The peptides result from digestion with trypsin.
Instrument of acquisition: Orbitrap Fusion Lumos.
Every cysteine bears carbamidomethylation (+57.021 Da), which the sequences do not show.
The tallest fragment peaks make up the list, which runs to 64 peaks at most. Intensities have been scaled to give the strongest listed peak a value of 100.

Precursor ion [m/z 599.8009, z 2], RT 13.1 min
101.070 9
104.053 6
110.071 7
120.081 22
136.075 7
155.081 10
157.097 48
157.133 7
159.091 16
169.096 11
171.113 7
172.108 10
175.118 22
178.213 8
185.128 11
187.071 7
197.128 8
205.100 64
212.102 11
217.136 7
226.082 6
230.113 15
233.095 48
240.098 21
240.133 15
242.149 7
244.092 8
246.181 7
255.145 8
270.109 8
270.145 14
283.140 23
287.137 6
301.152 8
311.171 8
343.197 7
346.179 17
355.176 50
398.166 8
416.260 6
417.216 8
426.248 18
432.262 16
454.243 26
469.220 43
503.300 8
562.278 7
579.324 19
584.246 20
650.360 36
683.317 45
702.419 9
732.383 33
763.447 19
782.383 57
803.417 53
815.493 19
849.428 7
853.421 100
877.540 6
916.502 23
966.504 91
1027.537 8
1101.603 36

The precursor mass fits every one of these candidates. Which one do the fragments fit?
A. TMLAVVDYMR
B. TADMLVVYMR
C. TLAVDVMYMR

A: TMLAVVDYMR. Matches (b and y ions) = 10 for A, 2 for B and 2 for C.

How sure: 0.99
Marked peaks: 853.421 -> y7; 966.504 -> y8; 205.100 -> a2; 782.383 -> y6; 233.095 -> b2; 683.317 -> y5; 469.220 -> y3; 175.118 -> y1; 584.246 -> y4; 346.179 -> b3; 185.128 -> internal LA; 417.216 -> b4; 171.113 -> internal AV; 157.133 -> internal LA-CO; 136.075 -> Y immonium; 104.053 -> M immonium